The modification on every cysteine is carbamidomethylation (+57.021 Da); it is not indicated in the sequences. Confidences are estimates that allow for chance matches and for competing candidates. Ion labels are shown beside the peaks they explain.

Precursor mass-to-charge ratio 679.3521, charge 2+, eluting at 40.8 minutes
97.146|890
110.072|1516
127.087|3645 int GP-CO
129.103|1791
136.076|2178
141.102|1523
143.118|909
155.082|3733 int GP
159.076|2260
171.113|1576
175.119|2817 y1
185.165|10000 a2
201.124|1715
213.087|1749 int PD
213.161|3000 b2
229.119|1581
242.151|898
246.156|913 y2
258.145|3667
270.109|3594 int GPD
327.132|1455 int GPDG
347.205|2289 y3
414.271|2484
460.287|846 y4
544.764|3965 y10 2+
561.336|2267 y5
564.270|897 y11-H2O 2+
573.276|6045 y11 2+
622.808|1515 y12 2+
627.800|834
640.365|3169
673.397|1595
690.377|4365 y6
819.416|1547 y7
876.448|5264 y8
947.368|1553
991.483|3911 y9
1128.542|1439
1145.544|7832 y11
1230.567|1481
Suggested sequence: LVGPDGEETLTAR, 99%
Modifications: none; Elemental formula: C57H96N16O22; Monoisotopic mass: 1356.6885 Da; Error: +0.8 ppm; Cleavages seen: 12 of 12; Precursor neutral mass: 1356.690 Da

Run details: The sample derives from Paracoccus denitrificans PD1222. Sample details: strain: PD1222; material: cells; time: mid-exponential phase; extract: SDS lysate, tryptic peptides (SP3). Digestion enzyme: trypsin. Tandem mass spectra were obtained on Q Exactive.